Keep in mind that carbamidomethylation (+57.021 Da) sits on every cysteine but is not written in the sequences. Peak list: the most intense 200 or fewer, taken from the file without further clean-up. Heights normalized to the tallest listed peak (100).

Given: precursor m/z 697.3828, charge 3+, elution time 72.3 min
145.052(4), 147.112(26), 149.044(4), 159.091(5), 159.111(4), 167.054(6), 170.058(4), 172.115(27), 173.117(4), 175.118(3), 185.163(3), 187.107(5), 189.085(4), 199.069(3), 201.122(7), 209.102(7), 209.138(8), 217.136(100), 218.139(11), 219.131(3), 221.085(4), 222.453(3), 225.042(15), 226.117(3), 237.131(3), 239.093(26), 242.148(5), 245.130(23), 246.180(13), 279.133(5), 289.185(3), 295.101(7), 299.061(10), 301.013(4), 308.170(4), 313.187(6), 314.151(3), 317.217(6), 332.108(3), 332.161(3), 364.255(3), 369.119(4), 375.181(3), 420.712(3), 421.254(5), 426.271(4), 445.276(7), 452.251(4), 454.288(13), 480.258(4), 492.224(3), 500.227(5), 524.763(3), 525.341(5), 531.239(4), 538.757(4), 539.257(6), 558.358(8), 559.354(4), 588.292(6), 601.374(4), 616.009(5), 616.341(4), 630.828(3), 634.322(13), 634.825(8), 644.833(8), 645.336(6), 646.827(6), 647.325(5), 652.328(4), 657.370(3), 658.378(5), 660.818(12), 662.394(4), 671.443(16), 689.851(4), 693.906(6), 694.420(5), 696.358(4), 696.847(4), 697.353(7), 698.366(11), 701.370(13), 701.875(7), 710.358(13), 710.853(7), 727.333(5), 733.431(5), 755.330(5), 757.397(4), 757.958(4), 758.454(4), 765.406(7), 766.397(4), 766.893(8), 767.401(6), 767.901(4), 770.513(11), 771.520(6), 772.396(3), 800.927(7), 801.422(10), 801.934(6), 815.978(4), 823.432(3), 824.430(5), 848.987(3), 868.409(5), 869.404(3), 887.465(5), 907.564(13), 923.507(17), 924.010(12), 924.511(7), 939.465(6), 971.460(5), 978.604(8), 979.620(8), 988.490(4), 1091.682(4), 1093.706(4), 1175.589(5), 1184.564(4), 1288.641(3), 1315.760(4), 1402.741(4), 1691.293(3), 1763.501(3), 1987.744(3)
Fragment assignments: y1 +K 147.112, y2 +V 246.180, y3 +A 317.217, y3²⁺ 159.111, y4 +Q 445.276, y5 +L 558.358, y6 +I 671.443, y7 +V 770.513, y8 +H 907.564, y8²⁺ 454.288, y9 +A 978.604, y10 +L 1091.682, y13²⁺ +ASH 693.906, y14²⁺ +K 757.958, y17²⁺ +SED 923.507, y17³⁺ 616.009, b2 +ML 245.130, b3 +S 332.161, b9²⁺ 500.227, b12²⁺ +LAH 660.818, b13²⁺ +V 710.358, b14²⁺ +I 766.893, b15²⁺ +L 823.432, b16²⁺ +Q 887.465, b3-H2O 314.151, a2 217.136, internal-LS 201.122, internal-AH 209.102, internal-LQ 242.148, internal-AHV 308.170, internal-LQA 313.187, internal-SED 332.108, internal-LAHV 421.254, internal-ILQA 426.271, a2 M+1 218.139, y17³⁺ M+1 616.341, y14²⁺ M+1 758.454, b14²⁺ M+1 767.401, b14²⁺ M+2 767.901, y7 M+1 771.520, y17²⁺ M+1 924.010, y17²⁺ M+2 924.511
Peptide call: MLSEDKASHLAHVILQAVK
Assignment confidence: very high
Other contenders: n/a
Modified residues: none | Chemical formula: C92H156N26O27S | Monoisotopic mass: 2089.1354 Da | Precursor mass error: -4.2 ppm | Intensity explained: 47% | Bond coverage: 14 of 18 | Protein match: DUF507 domain-containing protein (NITMOv2_1455, A0A0K2GBB8) | Residues: 1-19 | Organism: Nitrospira moscoviensis

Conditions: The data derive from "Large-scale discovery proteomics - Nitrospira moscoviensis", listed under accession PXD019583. Sample species: Nitrospira moscoviensis. Sample details: run type: fraction series; strain: M-1; genome: NZ_CP011801.1; material: cells; medium: NOB mineral salts medium with nitrite; setting: membrane bioreactor, steady state; extract: soluble protein fraction, high pH reversed-phase fractionated; fraction: high pH fraction 8. Digestion protease: trypsin. For these measurements the instrument was Q Exactive.